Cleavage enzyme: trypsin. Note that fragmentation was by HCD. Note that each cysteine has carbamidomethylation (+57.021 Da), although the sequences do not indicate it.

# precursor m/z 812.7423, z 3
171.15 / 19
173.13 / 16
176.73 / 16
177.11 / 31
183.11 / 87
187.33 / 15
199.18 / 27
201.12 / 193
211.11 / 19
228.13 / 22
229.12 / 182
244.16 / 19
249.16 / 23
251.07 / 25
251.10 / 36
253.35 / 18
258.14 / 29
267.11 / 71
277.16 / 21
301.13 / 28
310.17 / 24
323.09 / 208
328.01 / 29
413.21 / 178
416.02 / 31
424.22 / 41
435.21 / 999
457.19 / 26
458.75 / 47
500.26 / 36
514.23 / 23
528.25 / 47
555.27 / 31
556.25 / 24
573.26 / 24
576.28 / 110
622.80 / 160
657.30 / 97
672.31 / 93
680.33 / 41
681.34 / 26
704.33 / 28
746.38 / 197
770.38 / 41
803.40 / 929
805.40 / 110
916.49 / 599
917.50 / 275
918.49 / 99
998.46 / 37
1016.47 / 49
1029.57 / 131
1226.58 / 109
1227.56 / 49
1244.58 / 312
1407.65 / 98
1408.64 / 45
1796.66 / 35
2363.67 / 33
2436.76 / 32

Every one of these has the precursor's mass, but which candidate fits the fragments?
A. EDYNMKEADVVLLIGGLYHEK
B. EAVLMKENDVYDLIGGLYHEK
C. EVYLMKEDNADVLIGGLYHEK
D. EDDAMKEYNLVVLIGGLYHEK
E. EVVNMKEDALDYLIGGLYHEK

E, peptide EVVNMKEDALDYLIGGLYHEK. Counting the matched b and y ions gives 9 for A, 9 for B, 10 for C, 9 for D and 14 for E.

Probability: 0.99
Annotated peaks: 803.40 (y7), 916.49 (y8), 1244.58 (b11), 746.38 (y6), 201.12 (a2), 229.12 (b2), 413.21 (y3), 622.80 (b11^2), 1029.57 (y9), 576.28 (y4), 1226.58 (b11-18), 1407.65 (b12), 267.11 (int HE), 1016.47 (b9), 1227.56 (b11-17), 458.75 (y8^2), 424.22 (b4-18), 998.46 (b9-18), 555.27 (b5-18), 258.14 (y2-18), 301.13 (int YH), 704.33 (b12^2), 573.26 (b5), 310.17 (b3-18), 249.16 (int YL-28), 228.13 (int IGG), 277.16 (int YL), 211.11 (b2-18)